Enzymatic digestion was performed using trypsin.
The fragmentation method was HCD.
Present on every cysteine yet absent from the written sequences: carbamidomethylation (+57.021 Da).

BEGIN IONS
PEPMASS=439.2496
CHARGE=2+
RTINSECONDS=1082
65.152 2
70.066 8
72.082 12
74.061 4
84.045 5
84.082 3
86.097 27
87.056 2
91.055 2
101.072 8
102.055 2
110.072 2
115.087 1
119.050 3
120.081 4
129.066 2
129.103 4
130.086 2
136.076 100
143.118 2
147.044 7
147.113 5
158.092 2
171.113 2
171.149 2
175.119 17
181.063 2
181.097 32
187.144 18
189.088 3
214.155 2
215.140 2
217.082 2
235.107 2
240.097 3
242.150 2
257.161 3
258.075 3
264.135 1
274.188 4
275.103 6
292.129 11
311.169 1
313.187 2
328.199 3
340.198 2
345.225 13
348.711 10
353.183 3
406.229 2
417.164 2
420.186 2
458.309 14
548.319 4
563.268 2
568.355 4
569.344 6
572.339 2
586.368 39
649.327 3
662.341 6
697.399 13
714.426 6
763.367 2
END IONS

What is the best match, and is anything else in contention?
YQVNVVR, 95%

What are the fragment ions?
  72.082 Imm-V
  84.045 Imm-Q-NH3
  87.056 Imm-N
  101.072 Imm-Q
  136.076 Imm-Y
  158.092 y1-NH3
  175.119 y1
  257.161 y2-NH3
  264.135 a2
  274.188 y2
  275.103 b2-NH3
  292.129 b2
  313.187 int. VNV
  569.344 y5-NH3
  586.368 y5
  697.399 y6-NH3
  714.426 y6

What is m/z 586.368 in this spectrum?
The signal at m/z 586.368 corresponds to y5, namely the last 5 residues (VNVVR), charge 1+.

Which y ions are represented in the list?
y1, y2, y5 and y6.

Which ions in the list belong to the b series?
b2.